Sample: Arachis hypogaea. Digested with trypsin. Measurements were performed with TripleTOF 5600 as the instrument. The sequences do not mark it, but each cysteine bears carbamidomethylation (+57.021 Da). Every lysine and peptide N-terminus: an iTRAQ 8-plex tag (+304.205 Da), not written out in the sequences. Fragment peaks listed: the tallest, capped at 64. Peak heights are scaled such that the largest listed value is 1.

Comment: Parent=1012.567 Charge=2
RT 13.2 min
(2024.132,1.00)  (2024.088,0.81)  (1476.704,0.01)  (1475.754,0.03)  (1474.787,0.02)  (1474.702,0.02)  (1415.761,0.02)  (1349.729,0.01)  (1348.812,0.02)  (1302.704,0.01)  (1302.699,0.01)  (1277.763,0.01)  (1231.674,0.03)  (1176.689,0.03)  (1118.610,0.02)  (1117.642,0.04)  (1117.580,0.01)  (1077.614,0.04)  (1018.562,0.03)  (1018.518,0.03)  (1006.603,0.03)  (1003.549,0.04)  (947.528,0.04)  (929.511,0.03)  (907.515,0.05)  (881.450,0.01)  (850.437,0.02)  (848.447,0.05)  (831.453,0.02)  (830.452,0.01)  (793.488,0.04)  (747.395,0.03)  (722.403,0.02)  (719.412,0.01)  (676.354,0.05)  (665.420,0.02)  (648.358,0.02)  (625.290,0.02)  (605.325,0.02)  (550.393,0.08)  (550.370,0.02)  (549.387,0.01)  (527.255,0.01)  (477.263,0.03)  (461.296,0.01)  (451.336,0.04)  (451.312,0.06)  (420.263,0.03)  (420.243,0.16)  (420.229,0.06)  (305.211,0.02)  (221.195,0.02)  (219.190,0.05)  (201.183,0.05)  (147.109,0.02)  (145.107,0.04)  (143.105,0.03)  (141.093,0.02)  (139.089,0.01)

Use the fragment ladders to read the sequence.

Precursor m/z = 1012.567, charge = 2+, neutral mass = 2023.119 Da.

The y series is read from the C-terminus and starts from water plus a proton (19.018):
y1 451.312: +432.294 = K(+304.21)
y2 550.393: +99.081 = V
y3 665.420: +115.027 = D
y? 793.488: +128.068 = a gap consistent with Q, or A + G
y? 907.515: +114.027 = N
y? 1006.603: +99.088 = V
y? 1176.689: +170.086 = a gap consistent with A + V, or G + L/I
Last y ion to MH+: 847.44 = an unread stretch

b series, reading in from the N-terminus, initial value a proton (1.007):
b1 420.243: +419.236 = perhaps D, after taking off the terminal +304.21
b2 477.263: +57.020 = G
b? 605.325: +128.062 = a gap consistent with Q, or A + G
b? 676.354: +71.029 = A
b? 747.395: +71.041 = A
b? 848.447: +101.052 = T
b? 947.528: +99.081 = V
b? 1018.562: +71.034 = A
b? 1117.642: +99.080 = V
b? 1231.674: +114.032 = N
b? 1302.699: +71.025 = A

The complement of y 665.420 lies 57.01 from b 1302.699: G

The steps fix <gap 419.236>G<gap 128.062>AATVAVNAGDVK, where a mass stands for residues that they leave open.

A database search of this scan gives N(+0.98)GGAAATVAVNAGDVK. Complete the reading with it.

(+304.21)-N(+0.98) accounts for the 419.236 gap (calc. 419.232).
GA accounts for the 128.062 gap (calc. 128.059).
The peptide's calculated mass is 2023.116 Da.

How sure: confident, 99%
Assignments:
m/z 420.243: b1+
m/z 451.312: y1+
m/z 477.263: b2+
m/z 550.393: y2+
m/z 605.325: b4+
m/z 665.420: y3+
m/z 676.354: b5+
m/z 747.395: b6+
m/z 793.488: y5+
m/z 830.452: b7-H2O+
m/z 848.447: b7+
m/z 907.515: y6+
m/z 929.511: b8-H2O+
m/z 947.528: b8+
m/z 1003.549: parent-H2O++
m/z 1006.603: y7+
m/z 1018.562: b9+
m/z 1077.614: y8+
m/z 1117.642: b10+
m/z 1176.689: y9+
m/z 1231.674: b11+
m/z 1277.763: y10+
m/z 1302.699: b12+
m/z 2024.132: parent+